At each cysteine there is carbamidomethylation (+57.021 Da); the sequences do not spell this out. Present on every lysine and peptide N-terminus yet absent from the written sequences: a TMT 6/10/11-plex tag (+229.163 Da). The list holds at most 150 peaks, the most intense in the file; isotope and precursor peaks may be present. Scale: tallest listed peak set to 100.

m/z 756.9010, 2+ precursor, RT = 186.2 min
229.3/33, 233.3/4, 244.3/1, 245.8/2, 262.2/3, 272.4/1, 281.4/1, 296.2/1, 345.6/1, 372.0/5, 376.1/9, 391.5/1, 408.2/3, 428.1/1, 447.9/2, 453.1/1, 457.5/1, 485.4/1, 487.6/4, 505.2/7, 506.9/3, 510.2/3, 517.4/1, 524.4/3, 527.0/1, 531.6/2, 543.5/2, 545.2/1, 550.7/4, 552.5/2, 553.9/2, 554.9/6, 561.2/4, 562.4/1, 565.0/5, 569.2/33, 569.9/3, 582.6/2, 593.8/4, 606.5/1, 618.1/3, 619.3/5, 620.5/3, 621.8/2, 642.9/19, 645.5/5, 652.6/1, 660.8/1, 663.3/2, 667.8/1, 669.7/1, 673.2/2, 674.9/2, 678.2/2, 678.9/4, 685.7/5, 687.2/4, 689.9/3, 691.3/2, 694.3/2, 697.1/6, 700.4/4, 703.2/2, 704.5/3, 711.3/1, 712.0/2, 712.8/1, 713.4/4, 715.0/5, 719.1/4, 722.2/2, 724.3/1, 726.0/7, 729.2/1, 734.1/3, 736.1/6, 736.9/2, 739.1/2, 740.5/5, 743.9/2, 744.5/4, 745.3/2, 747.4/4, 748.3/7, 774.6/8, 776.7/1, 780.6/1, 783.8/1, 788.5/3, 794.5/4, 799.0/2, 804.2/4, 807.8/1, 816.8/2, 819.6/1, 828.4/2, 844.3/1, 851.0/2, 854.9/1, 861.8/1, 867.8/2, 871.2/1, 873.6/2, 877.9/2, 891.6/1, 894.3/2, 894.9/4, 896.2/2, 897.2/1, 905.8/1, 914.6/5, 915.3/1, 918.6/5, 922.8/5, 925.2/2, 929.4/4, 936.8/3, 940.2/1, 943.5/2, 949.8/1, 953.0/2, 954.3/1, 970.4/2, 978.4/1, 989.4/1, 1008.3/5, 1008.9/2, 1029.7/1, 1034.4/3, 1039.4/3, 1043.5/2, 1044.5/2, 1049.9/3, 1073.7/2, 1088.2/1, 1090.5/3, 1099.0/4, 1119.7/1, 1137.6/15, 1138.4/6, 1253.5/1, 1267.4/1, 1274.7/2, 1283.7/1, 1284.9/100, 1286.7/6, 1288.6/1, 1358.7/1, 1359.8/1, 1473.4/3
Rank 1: FQELFNEFPL (very high, 98%)
Modified residues: only the fixed ones
Elemental formula: C71[13C]4H106N13[15N]O19
Calculated monoisotopic mass: 1511.7863 Da
Mass error: +0.7 ppm
Intensity explained: 15%
Backbone bonds with an ion: 4 of 9
Source protein: Serine/threonine-protein phosphatase (PAPYR_3750, A0ABQ8UTG4)
Species: Paratrimastix pyriformis
Neutral mass: 1511.787 Da
Specificity: one end was not made by the enzyme
Residues whose order the peaks leave open: F1-L4, N6-E7, P9-L10
Fragment annotation: 229.3 = y2, 376.1 = y3, 619.3 = y5, 747.4 = b4, 894.3 = b5, 1137.6 = b7, 642.9 = b8²⁺

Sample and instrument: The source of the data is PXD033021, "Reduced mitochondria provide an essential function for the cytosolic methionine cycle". This sample is of Paratrimastix pyriformis origin. Conditions of this sample: material: cells; tmt channels: differential centrifugation subcellular fractions (LOPIT). Enzymatic digestion was performed using trypsin. Run on Orbitrap Fusion, fragmented with CID. The fragment scans are low resolution (about ±0.5 m/z).